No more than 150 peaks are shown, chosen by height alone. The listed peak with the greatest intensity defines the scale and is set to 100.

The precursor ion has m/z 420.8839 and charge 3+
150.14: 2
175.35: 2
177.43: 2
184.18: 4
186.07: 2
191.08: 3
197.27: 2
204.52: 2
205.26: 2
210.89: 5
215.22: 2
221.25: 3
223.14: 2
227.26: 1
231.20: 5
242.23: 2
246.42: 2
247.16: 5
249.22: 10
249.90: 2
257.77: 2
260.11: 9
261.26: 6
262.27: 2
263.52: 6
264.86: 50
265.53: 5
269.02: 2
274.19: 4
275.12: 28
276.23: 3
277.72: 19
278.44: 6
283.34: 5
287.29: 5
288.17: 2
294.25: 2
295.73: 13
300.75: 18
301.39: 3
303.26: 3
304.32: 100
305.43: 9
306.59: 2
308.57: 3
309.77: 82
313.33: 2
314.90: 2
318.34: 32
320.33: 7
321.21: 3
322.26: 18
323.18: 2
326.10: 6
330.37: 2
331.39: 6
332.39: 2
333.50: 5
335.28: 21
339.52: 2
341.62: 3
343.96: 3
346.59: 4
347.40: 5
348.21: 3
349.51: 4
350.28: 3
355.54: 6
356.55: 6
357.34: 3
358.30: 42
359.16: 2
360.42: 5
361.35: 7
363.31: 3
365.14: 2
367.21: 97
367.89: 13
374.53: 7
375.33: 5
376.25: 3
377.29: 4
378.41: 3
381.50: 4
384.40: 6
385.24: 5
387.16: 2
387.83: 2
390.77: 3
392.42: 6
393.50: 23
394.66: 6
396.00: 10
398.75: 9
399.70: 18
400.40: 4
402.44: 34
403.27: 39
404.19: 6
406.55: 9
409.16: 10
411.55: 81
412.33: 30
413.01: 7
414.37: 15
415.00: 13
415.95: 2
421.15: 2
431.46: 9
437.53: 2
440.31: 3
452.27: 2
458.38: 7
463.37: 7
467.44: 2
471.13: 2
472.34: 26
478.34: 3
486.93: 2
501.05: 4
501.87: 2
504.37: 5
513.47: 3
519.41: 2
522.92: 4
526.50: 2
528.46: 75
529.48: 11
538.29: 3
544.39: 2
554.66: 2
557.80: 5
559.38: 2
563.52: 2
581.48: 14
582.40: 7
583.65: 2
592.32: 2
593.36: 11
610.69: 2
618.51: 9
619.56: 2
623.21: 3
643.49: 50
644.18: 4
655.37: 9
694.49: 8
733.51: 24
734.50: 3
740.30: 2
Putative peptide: GRVTGM[+15.9949]DPIGGGK
P(correct): 0.99
Modified residues: oxidation on M6
Chemical formula: C51H89N17O18S
Calculated monoisotopic mass: 1259.6292 Da
Precursor error: +0.5 ppm
Share of listed intensity explained: 39%
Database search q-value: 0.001
Source protein: Elongation factor G (SAMN02745229_02341, A0A1M5ZJ88)
Protein positions: 622-634
Species: Butyrivibrio fibrisolvens
Precursor neutral mass: 1259.630 Da
Residues the ladder does not order: G1-T4, G10-K13
Matched peaks: 367.21 b7++, 309.77 b6++, 528.46 y6, 643.49 y7, 264.86 y6++, 358.30 b7-H2O++, 318.34 y4, 472.34 b9++, 733.51 b7, 300.75 b6-H2O++, 322.26 y7++, 414.37 b4, 415.00 precursor-H2O+++, 396.00 y8++, 618.51 b6, 431.46 y5, 734.50 b7 isotope, 619.56 b6 isotope

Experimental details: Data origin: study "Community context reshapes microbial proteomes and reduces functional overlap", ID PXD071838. Proteins were proteolysed with trypsin. The fragmentation method was CID. Fragments were measured at unit resolution, so match them within 0.5 m/z.